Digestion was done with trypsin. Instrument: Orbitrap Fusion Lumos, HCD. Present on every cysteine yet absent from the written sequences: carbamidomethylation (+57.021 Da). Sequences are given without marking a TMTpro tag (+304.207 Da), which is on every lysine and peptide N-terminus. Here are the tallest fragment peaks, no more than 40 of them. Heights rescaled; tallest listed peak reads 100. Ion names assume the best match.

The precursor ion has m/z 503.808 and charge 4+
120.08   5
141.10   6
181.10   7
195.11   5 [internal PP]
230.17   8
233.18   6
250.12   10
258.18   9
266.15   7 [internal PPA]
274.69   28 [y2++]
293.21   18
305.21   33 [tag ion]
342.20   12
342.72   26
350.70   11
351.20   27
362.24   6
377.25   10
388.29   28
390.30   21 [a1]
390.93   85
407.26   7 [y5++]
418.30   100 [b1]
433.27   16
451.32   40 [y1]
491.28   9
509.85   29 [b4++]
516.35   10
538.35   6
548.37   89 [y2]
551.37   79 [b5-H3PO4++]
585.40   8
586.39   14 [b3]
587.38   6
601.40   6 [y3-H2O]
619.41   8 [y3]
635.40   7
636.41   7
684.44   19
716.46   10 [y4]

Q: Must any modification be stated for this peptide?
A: Yes - phosphorylation on T5.

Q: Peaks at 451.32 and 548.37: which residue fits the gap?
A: Between the peaks lies a gap of 97.05, matching proline (P), for which the residue mass is 97.05.

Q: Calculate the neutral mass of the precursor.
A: Taking the proton mass 1.00728 off the m/z and then multiplying by 4 gives 2011.203 Da.

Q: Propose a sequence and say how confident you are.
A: IPAKT(+79.97)PPAPK
Estimated confidence: 99%